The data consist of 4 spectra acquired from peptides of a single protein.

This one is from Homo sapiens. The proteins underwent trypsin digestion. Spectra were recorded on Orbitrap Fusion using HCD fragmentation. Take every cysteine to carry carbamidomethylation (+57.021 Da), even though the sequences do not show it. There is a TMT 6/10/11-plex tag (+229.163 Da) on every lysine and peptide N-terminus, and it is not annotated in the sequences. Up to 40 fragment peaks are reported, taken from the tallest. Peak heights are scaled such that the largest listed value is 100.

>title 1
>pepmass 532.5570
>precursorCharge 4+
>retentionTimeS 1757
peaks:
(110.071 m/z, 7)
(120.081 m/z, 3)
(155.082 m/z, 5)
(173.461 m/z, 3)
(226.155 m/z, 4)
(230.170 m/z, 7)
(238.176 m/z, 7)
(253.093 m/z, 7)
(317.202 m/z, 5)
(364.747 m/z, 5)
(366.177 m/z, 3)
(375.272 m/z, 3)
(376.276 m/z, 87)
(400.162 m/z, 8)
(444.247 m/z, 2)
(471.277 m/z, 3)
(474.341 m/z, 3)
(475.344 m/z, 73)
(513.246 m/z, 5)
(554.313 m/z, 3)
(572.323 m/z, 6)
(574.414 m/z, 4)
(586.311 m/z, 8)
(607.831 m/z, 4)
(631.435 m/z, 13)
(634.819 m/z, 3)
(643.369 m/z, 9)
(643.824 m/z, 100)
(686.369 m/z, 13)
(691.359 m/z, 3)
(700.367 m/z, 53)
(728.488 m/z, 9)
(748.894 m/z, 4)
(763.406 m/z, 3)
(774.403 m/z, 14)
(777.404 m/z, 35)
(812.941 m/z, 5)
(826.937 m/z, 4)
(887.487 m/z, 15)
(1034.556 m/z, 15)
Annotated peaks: y1 376.276, y2 475.344, y2^2+ 238.176, y3 574.414, y4 631.435, y5 728.488, y5^2+ 364.747, b1 317.202, b3 471.277, b4 572.323, b6 774.403, b7 887.487, b8 1034.556, b9^2+ 586.311, b10^2+ 643.824, b11^2+ 700.367, b12^2+ 748.894, b13^2+ 777.404, b14^2+ 826.937, b4-H2O 554.313, b10-H2O^2+ 634.819, b11-H2O^2+ 691.359, int(PG) 155.082, int(HD) 253.093, int(HDI) 366.177, int(FHD) 400.162, int(IFHD) 513.246, imm. H 110.071, imm. F 120.081, whole tag 230.170
Best candidate: SPGTAMIFHDIPGVVK - 0.99

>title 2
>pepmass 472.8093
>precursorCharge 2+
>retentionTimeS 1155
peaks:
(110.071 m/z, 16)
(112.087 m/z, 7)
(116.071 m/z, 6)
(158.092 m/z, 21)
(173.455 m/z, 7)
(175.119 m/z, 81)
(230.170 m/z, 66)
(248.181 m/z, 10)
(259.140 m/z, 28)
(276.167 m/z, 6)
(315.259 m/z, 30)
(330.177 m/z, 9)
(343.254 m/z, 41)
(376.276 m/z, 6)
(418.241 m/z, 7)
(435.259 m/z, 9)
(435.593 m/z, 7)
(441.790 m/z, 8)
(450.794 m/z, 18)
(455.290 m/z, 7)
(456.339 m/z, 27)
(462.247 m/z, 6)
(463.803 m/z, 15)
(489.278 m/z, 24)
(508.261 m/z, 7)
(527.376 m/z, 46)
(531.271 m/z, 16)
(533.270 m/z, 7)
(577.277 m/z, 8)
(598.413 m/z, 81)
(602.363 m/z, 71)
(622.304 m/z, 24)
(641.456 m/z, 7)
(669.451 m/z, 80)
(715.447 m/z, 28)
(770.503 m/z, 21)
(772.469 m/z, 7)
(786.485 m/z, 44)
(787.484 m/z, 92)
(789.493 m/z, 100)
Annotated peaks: y1 175.119, y2 276.167, y4 418.241, y5 489.278, y6 602.363, b1 343.254, b2 456.339, b3 527.376, b4 598.413, b5 669.451, b6 770.503, y1-NH3 158.092, y2-NH3 259.140, y3-NH3 330.177, a1 315.259, a5 641.456, p-H2O^2+ 463.803, imm. R-NH3 112.087, whole tag 230.170
Best candidate: ILAAATR - 0.99

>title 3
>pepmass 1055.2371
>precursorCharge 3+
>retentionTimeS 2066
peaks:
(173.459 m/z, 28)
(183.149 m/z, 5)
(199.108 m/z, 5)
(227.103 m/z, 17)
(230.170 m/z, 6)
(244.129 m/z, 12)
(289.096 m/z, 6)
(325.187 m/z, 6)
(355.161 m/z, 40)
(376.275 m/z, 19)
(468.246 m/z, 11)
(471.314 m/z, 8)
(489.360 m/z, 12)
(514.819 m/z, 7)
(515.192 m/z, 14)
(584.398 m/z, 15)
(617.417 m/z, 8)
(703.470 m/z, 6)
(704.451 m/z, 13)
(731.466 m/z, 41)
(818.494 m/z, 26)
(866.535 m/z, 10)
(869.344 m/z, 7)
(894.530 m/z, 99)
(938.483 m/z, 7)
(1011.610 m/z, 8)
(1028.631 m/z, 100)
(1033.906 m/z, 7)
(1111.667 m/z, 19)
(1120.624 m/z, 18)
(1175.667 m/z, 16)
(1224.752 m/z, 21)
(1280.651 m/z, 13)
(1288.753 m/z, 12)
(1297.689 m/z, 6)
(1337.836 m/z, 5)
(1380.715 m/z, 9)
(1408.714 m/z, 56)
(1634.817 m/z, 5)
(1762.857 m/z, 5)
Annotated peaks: y1 376.275, y2 489.360, y3 617.417, y4 704.451, y5 818.494, y7 1028.631, y7^2+ 514.819, y8 1175.667, y9 1288.753, b2 471.314, b3 584.398, b4 731.466, b5 894.530, b7 1120.624, b8 1280.651, b9 1408.714, b11 1634.817, b12 1762.857, y7-NH3 1011.610, y8-CH4SO 1111.667, y9-CH4SO 1224.752, y10-CH4SO 1337.836, a4 703.470, a5 866.535, a9 1380.715, p-CH4SO^3+ 1033.906, int(PE-CO) 199.108, int(PE) 227.103, int(CQ) 289.096, int(PIN) 325.187, int(QPE) 355.161, int(PEQI) 468.246, int(PECQ) 515.192, whole tag 230.170
Best candidate: LQLFYPECQPEQILM(ox)PINSQLK - 0.99

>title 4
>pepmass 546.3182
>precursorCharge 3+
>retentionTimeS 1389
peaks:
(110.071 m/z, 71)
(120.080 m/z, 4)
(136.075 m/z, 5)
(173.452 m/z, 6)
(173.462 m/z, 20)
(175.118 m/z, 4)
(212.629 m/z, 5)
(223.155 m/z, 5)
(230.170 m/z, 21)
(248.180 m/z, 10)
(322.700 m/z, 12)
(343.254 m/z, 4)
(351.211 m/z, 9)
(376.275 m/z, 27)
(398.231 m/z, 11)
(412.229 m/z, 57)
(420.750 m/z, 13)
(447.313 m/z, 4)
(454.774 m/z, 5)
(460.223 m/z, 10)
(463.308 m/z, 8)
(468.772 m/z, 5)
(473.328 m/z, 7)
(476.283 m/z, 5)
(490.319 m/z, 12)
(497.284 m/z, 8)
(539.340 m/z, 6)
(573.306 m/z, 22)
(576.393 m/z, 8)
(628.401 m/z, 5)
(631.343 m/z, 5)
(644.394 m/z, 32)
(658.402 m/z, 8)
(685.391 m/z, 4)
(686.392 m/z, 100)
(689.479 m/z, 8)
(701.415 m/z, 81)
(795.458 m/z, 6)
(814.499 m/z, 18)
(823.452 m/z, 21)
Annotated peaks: y1 376.275, y2 490.319, y4 644.394, y4^2+ 322.700, y5 701.415, y5^2+ 351.211, y6 814.499, y7^2+ 476.283, b2 460.223, b3 573.306, b4 686.392, b5 823.452, b5^2+ 412.229, b6^2+ 468.772, b7^2+ 497.284, b10^2+ 631.343, a4 658.402, a5 795.458, imm. H 110.071, whole tag 230.170
Best candidate: DDLLHIGPGNK - 0.99

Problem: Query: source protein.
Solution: Nuclear pore membrane glycoprotein 210-like (NUP210L, Q5VU65).